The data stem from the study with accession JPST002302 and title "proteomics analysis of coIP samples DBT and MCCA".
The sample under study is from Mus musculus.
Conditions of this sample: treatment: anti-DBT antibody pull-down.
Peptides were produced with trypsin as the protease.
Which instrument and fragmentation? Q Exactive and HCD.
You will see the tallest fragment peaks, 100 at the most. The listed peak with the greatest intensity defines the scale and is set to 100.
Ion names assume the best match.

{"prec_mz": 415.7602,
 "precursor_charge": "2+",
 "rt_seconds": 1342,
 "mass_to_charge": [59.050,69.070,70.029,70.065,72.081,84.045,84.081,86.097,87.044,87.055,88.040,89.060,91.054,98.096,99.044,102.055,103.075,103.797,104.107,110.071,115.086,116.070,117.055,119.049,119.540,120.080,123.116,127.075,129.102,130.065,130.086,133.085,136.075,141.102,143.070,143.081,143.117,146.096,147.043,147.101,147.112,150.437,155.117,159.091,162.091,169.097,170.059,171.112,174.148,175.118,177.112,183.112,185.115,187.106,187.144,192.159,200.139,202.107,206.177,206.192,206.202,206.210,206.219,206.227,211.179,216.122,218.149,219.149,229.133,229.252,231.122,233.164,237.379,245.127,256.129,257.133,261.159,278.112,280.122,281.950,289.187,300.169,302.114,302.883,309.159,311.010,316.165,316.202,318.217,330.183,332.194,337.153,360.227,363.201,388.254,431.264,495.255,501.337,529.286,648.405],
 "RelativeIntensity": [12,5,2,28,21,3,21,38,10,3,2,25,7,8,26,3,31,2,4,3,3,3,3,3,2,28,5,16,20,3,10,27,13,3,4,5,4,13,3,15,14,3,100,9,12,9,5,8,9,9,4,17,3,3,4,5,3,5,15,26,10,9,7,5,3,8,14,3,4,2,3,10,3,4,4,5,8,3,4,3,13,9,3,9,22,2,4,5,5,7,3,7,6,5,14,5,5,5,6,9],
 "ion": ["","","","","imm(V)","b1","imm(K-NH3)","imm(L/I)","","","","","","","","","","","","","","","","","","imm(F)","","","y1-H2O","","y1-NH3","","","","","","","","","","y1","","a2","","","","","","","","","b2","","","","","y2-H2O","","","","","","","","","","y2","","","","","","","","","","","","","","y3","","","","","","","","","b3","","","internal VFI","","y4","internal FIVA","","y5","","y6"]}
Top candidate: (+26)-GVFIVAAK
Posterior probability: 70%
Lower-ranked matches: something else (30%)